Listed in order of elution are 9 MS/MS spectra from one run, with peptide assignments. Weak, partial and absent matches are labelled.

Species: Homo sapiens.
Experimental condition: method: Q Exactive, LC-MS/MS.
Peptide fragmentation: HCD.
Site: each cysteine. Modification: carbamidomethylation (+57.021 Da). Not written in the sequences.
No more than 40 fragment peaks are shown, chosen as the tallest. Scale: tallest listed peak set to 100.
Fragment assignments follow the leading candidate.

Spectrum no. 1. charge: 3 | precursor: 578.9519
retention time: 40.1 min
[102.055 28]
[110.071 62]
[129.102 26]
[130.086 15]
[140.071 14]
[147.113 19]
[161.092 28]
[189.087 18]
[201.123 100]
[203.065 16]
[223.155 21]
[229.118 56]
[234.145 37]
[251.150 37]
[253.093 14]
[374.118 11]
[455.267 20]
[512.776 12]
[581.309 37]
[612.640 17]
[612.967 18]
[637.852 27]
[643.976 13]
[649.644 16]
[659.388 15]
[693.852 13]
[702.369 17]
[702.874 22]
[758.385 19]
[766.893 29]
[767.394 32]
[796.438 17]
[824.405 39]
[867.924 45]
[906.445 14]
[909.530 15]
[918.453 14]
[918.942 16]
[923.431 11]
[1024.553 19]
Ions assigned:
  102.06 imm E
  110.07 imm H
  129.10 y1-H2O
  130.09 y1-NH3
  147.11 y1
  203.07 b2
  374.12 internal DEE
  455.27 y7++
  512.78 y8++
  581.31 y9++
  637.85 y10++
  659.39 y5
  693.85 y11-NH3++
  702.37 y11++
  702.87 y11++ M+1
  758.39 y12-NH3++
  766.89 y12++
  767.39 y12++ M+1
  796.44 y6
  824.41 y13++
  867.92 precursor++
  909.53 y7
  1024.55 y8
Matches:
  SDEEIHDLHQRIDK | 99%

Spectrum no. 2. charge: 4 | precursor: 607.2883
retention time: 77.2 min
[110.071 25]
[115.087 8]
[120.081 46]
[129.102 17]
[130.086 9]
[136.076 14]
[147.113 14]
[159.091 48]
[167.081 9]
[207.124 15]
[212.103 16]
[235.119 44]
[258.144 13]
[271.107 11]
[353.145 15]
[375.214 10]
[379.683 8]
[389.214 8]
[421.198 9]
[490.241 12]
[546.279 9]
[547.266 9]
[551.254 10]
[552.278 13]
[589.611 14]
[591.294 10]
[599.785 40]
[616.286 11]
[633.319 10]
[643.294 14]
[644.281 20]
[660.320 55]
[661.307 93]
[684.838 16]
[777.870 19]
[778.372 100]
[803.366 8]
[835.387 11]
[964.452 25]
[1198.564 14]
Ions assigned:
  110.07 imm H
  120.08 imm F
  129.10 y1-H2O
  130.09 y1-NH3
  136.08 imm Y
  147.11 y1
  159.09 imm W
  207.12 internal PH-CO
  212.10 internal NP
  235.12 internal PH
  258.14 y2-NH3
  375.21 b3
  379.68 b7++
  389.21 y3
  421.20 internal PHW
  490.24 b4
  547.27 b5
  551.25 y8++
  552.28 y4
  599.79 y9++
  643.29 b6-H2O
  644.28 b6-NH3
  661.31 b6
  684.84 y11++
  777.87 y13++
  778.37 y6
  964.45 y7
  1198.56 y9
Matches:
  FARN[Deamidated]GNPNGEGLPHWPEYNQK | 75%
  FARNGNPN[Deamidated]GEGLPHWPEYNQK | 15%

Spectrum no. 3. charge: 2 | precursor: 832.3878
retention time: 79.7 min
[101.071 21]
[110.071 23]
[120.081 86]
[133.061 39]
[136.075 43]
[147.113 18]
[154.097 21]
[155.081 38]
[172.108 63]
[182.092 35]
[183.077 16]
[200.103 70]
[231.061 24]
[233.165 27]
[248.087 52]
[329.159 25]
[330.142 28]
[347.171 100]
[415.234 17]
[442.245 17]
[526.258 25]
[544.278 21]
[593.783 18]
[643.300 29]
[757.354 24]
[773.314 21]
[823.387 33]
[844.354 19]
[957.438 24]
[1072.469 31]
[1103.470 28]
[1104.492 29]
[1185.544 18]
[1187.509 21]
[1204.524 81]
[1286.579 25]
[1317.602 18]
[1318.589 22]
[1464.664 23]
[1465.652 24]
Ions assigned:
  101.07 a1
  110.07 imm H
  120.08 imm F
  133.06 y1
  136.08 imm Y
  172.11 a2
  182.09 b2-H2O
  183.08 b2-NH3
  200.10 b2
  231.06 y2-NH3
  248.09 y2
  329.16 b3-H2O
  330.14 b3-NH3
  347.17 b3
  442.25 b4-H2O
  544.28 b5-NH3
  643.30 b12-H2O++
  757.35 b14-H2O++
  823.39 precursor-H2O++
  1103.47 y10
  1204.52 y11
  1286.58 b12-NH3
  1317.60 y12
  1464.66 y13
Matches:
  QAFITAQN[Deamidated]HGYALDN | 45%
  QAFITAQ[Deamidated]NHGYALDN | 45%

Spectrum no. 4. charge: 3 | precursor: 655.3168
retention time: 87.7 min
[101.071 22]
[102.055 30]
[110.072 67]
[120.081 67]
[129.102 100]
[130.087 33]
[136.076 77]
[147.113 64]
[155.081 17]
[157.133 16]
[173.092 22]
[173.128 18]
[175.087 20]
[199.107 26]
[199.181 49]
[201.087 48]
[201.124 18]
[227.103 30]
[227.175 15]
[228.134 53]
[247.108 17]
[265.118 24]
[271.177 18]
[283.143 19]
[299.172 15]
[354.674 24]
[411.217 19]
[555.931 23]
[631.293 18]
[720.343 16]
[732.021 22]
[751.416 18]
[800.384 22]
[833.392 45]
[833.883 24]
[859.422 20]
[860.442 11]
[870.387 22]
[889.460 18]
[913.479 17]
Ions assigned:
  101.07 a2
  102.06 imm E
  110.07 imm H
  120.08 imm F
  129.10 y1-H2O
  130.09 y1-NH3
  136.08 imm Y
  147.11 y1
  173.09 internal EA-CO
  199.11 internal PE-CO
  201.09 internal EA
  227.10 internal PE
  228.13 b3
  271.18 a4
  299.17 b4
  720.34 y13++
  800.38 y8
  833.39 y15++
  913.48 y9
Matches:
  AGVAPESFEYIEAHGTGTK | 90%

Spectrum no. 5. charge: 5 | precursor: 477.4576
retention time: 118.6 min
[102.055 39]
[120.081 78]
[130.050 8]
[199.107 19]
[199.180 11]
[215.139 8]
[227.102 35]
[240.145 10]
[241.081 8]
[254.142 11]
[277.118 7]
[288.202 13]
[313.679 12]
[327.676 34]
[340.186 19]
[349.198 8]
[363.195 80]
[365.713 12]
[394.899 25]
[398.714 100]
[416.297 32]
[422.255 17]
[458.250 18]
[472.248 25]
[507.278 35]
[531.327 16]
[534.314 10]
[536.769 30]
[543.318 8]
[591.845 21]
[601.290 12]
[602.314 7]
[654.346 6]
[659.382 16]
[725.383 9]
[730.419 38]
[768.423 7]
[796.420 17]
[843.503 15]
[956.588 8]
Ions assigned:
  102.06 imm E
  120.08 b2-NH3++
  199.11 internal EP-CO
  227.10 internal EP
  254.14 b5++
  277.12 internal FE
  327.68 b6++
  340.19 internal PEL
  363.20 b7++
  365.71 y6++
  394.90 y10+++
  398.71 b8++
  416.30 y3
  422.26 y7++
  472.25 b9++
  507.28 b5
  531.33 y4
  534.31 y9-H2O++
  536.77 b10++
  543.32 y9++
  591.85 y10++
  601.29 b11++
  654.35 b6
  659.38 y5
  725.38 b7
  730.42 y6
  768.42 a8
  796.42 b8
  843.50 y7
  956.59 y8
Matches:
  VRGGHFAAFEEPELLAQDIRK | 99%

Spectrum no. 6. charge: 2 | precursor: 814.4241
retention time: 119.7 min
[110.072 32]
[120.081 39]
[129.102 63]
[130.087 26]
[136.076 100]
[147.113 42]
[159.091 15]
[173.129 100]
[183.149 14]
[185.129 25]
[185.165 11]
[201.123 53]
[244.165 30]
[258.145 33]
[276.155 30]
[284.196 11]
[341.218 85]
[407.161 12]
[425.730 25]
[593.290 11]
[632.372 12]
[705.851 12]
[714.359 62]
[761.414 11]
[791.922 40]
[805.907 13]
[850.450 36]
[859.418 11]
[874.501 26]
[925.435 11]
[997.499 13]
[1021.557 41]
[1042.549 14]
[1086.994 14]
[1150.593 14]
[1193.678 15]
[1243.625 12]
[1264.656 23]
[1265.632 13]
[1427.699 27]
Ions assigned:
  120.08 imm F
  129.10 y1-H2O
  130.09 y1-NH3
  136.08 imm Y
  147.11 y1
  173.13 a2
  201.12 b2
  258.15 y2-H2O
  276.16 y2
  632.37 y5
  705.85 y11-NH3++
  714.36 y11++
  761.41 y6
  805.91 precursor-NH3++
  874.50 y7
  1021.56 y8
  1150.59 y9
  1264.66 y10
  1427.70 y11
Matches:
  SIYNEFLERTVEK | 99%

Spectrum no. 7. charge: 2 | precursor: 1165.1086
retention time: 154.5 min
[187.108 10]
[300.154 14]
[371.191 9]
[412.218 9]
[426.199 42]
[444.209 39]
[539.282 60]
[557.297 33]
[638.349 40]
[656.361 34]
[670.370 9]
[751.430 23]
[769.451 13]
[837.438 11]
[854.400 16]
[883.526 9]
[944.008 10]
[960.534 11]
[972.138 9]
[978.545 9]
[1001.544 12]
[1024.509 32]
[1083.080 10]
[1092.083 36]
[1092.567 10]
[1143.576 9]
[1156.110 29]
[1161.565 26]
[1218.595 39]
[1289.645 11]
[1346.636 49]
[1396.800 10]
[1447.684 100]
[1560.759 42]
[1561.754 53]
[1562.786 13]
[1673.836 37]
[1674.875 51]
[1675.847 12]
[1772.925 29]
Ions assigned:
  187.11 b2
  300.15 internal GEI
  371.19 internal AGEI
  426.20 b5-H2O
  444.21 b5
  539.28 b6-H2O
  557.30 b6
  638.35 b7-H2O
  656.36 b7
  751.43 b8-H2O
  769.45 b8
  837.44 y16++
  854.40 y7
  1001.54 b21-NH3++
  1024.51 y9
  1083.08 b22-NH3++
  1143.58 y10-H2O
  1156.11 precursor-H2O++
  1161.57 y10
  1218.60 y11
  1289.65 y12
  1346.64 y13
  1447.68 y14
  1560.76 y15
  1561.75 y15 M+1
  1673.84 y16
  1772.93 y17
Matches:
  SVAGEIVLITGAGHGIGRQTTYE | 99%

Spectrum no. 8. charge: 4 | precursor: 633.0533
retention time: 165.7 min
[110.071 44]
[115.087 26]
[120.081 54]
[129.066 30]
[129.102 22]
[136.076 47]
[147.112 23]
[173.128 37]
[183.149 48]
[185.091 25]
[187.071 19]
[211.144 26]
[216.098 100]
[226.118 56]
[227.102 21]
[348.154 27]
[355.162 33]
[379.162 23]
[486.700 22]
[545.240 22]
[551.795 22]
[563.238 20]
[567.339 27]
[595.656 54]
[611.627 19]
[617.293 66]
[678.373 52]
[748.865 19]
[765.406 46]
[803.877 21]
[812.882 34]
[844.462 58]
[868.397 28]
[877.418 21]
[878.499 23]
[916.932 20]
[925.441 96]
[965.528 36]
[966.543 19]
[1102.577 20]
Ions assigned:
  110.07 imm H
  120.08 imm F
  129.10 y1-H2O
  136.08 imm Y
  147.11 y1
  185.09 internal SP
  216.10 b2
  226.12 internal PQ
  355.16 internal PQE
  379.16 b3
  551.80 y9++
  563.24 b5-H2O
  617.29 y15+++
  678.37 y5
  765.41 y6
  803.88 y13-H2O++
  812.88 y13++
  868.40 y14-NH3++
  878.50 y7
  916.93 y15-NH3++
  925.44 y15++
  965.53 y8
  1102.58 y9
Matches:
  TNYTTVPQEFMDHSISPFMRK | 99%

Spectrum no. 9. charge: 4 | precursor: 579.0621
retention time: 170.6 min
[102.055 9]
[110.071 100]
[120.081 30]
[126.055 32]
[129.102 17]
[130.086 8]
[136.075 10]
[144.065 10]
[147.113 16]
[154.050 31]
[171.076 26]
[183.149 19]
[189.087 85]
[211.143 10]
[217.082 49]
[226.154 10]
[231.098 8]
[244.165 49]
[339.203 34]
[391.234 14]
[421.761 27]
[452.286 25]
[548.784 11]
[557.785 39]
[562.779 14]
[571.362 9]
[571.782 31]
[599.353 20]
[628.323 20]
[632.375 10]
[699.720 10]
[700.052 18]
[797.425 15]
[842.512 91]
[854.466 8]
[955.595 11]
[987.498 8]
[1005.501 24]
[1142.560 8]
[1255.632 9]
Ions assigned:
  102.06 imm E
  110.07 imm H
  120.08 imm F
  129.10 y1-H2O
  130.09 y1-NH3
  147.11 y1
  183.15 internal LP-CO
  189.09 a2
  211.14 internal LP
  217.08 b2
  226.15 y2-H2O
  231.10 internal ET
  244.17 y2
  339.20 internal PIQ
  391.23 y3
  421.76 y7++
  452.29 internal LPIQ
  599.35 internal PIQLF
  632.38 y5
  699.72 y18+++
  700.05 y18+++ M+1
  842.51 y7
  955.60 y8
Matches:
  SETESPRLFSSHLPIQLFPK | 90%